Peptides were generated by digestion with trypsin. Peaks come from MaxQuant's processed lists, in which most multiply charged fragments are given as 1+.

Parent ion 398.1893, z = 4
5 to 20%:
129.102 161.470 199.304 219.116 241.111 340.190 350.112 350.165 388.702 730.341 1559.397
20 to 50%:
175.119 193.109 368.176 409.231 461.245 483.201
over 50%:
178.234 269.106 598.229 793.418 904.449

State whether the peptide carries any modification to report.
Nope.

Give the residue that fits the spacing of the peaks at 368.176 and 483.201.
Gap: 115.025 | Match: aspartate (D) | Residue mass: 115.027

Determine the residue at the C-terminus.
Arginine [R].

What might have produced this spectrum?
- HMVDDAQNNRPHR: 99%

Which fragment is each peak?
{"y7-NH3": 904.45, "y6": 793.42, "b5": 598.23, "b2": 269.11, "y1": 175.12, "b4": 483.20, "y7++": 461.25, "b3": 368.18, "y3": 409.23, "b3-H2O": 350.17, "y6-NH3++": 388.70, "a2": 241.11, "y5++": 340.19}